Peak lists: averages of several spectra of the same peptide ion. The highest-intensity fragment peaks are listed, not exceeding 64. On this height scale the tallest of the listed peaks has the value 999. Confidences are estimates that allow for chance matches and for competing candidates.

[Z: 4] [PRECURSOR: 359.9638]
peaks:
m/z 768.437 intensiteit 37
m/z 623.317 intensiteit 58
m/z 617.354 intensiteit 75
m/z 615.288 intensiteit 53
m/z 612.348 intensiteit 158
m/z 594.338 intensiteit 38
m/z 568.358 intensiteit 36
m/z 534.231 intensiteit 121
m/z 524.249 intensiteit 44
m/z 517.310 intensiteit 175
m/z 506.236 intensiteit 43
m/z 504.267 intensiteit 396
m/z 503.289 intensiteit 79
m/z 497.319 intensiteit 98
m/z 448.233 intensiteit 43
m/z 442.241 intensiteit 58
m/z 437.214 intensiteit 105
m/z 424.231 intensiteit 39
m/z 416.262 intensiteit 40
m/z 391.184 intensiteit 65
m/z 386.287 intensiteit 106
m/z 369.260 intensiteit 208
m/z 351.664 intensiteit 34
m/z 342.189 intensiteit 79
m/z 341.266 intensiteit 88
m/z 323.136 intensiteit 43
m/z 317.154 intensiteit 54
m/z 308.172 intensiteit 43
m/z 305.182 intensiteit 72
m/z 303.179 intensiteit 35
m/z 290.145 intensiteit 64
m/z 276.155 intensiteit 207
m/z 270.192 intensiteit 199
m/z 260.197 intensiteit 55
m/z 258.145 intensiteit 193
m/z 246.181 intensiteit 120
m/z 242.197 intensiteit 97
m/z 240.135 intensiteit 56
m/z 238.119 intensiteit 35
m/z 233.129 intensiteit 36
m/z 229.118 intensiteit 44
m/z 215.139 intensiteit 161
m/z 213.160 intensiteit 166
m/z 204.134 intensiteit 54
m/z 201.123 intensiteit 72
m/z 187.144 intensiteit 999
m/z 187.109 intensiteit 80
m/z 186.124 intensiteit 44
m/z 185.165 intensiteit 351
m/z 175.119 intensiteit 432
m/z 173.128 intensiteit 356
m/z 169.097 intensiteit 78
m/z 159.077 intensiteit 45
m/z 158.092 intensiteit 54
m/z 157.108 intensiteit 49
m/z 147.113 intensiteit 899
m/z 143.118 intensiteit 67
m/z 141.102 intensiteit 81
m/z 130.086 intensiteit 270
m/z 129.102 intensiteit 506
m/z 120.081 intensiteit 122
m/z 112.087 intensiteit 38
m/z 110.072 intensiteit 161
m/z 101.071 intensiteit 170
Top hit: RIVQATGVGLHTGK, 99%
Backbone bonds with an ion: 10 of 13 | Source protein: UDP-3-O-acyl-N-acetylglucosamine deacetylase (lpxC, P0A725) | Order not fixed by the main ion series: R1-I2, G7-V8, G9-L10
Matched peaks: imm(Q) at 101.071, imm(H) at 110.072, imm(R-NH3) at 112.087, y1-H2O at 129.102, y1-NH3 at 130.086, y1 at 147.113, y2-H2O at 186.124, y2-NH3 at 187.109, y2 at 204.134, int TGV-H2O at 240.135, a2 at 242.197, int TGV at 258.145, b2 at 270.192, y3 at 305.182, int GLH at 308.172, a3 at 341.266, b3 at 369.260, y4-H2O at 424.231, y4 at 442.241, b4 at 497.319, b5 at 568.358, y6-H2O at 594.338, y6 at 612.348, b12^2 at 617.354, y8 at 768.437

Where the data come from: The sample analysed here came from Escherichia coli. MS/MS fragmentation: HCD.